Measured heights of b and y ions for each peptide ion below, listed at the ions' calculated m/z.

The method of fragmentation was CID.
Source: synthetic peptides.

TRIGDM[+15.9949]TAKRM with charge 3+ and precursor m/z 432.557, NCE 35
150.06|1(y1)  186.12|1(b3++)  217.63|1(y3++)  253.15|6(y4++)  258.16|6(b2)
272.15|1(b5++)  303.67|9(y5++)  306.16|6(y2)  345.67|64(b6++)  377.19|87(y6++)
428.26|1(b4)  434.25|2(y3)  463.22|3(y8++)  495.76|1(b9++)  505.29|22(y4)
519.76|10(y9++)  543.29|100(b5)  573.81|6(b10++)  597.81|1(y10++)  606.34|11(y5)
690.32|3(b6)  753.37|1(y6)  791.37|2(b7)  862.41|1(b8)  868.40|1(y7)
925.42|1(y8)  990.50|1(b9)

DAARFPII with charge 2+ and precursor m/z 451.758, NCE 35
132.10|8(y1)  187.07|8(b2)  207.61|1(b4++)  245.19|2(y2)  258.11|3(b3)
281.14|1(b5++)  323.21|1(y5++)  329.67|26(b6++)  342.24|13(y3)  358.73|1(y6++)
386.21|75(b7++)  394.24|2(y7++)  414.21|18(b4)  489.31|16(y4)  561.28|13(b5)
645.41|7(y5)  658.33|2(b6)  716.45|20(y6)  771.41|100(b7)  787.48|1(y7)

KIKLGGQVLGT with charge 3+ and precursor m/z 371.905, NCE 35
120.07|2(y1)  177.09|2(y2)  185.64|1(b3++)  242.19|9(b2)  290.17|1(y3)
299.21|3(b6++)  370.28|2(b3)  389.24|1(y4)  412.77|21(b8++)  469.31|100(b9++)
483.37|5(b4)  493.31|1(y10++)  497.82|21(b10++)  517.30|2(y5)  540.39|1(b5)
574.32|1(y6)  597.41|2(b6)  631.34|1(y7)  725.47|1(b7)  824.54|2(b8)

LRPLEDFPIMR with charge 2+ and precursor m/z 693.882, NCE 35
270.19|9(b2)  306.16|1(y2)  332.19|1(y5++)  367.25|1(b3)  419.24|2(y3)
454.22|1(y7++)  480.33|2(b4)  484.76|5(b8++)  516.30|6(y4)  541.31|3(b9++)
559.29|18(y9++)  609.37|10(b5)  637.34|8(y10++)  663.36|100(y5)  724.40|81(b6)
778.39|8(y6)  871.47|7(b7)  907.43|5(y7)  1020.52|1(y8)  1081.60|4(b9)
1117.57|40(y9)  1212.64|8(b10)  1273.67|1(y10)

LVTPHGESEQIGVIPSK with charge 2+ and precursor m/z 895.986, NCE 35
314.21|2(b3)  331.20|54(y3)  411.21|1(b8++)  411.26|1(b4)  421.26|1(y8++)
444.28|23(y4)  475.73|1(b9++)  529.30|1(y10++)  539.76|1(b10++)  543.35|1(y5)
548.32|4(b5)  596.30|1(b11++)  600.37|13(y6)  605.34|2(b6)  622.33|1(y12++)
624.81|5(b12++)  674.35|3(b13++)  690.86|32(y13++)  713.46|5(y7)  730.89|40(b14++)
734.38|6(b7)  739.39|100(y14++)  779.42|1(b15++)  789.91|37(y15++)  821.42|3(b8)
839.44|3(y16++)  841.51|4(y8)  950.46|3(b9)  970.56|3(y9)  1057.59|14(y10)
1078.52|6(b10)  1186.63|6(y11)  1191.60|13(b11)  1243.65|28(y12)  1248.62|10(b12)
1347.69|29(b13)  1380.71|5(y13)  1460.77|67(b14)  1477.76|10(y14)  1557.83|1(b15)
1578.81|2(y15)  1644.86|1(b16)  1677.88|1(y16)

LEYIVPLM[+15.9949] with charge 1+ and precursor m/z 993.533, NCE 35
279.14|1(y2)  376.19|100(y3)  406.20|5(b3)  475.26|12(y4)  519.28|5(b4)
588.34|2(y5)  618.35|23(b5)  715.40|6(b6)  751.41|5(y6)  828.49|17(b7)
880.45|1(y7)

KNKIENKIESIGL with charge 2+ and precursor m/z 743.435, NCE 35
243.15|3(b2)  302.21|1(y3)  364.21|1(b6++)  371.24|5(b3)  380.23|1(y7++)
389.24|2(y4)  428.26|1(b7++)  437.26|1(y8++)  484.32|6(b4)  518.28|4(y5)
549.32|7(b9++)  558.32|1(y10++)  592.84|10(b10++)  613.37|12(b5)  622.37|6(y11++)
631.37|10(y6)  649.38|100(b11++)  677.89|65(b12++)  679.39|30(y12++)  727.41|7(b6)
759.46|3(y7)  855.50|9(b7)  873.50|9(y8)  968.59|12(b8)  1002.55|10(y9)
1097.63|12(b9)  1115.63|7(y10)  1184.66|3(b10)  1243.73|7(y11)  1297.75|1(b11)
1354.77|1(b12)  1357.77|5(y12)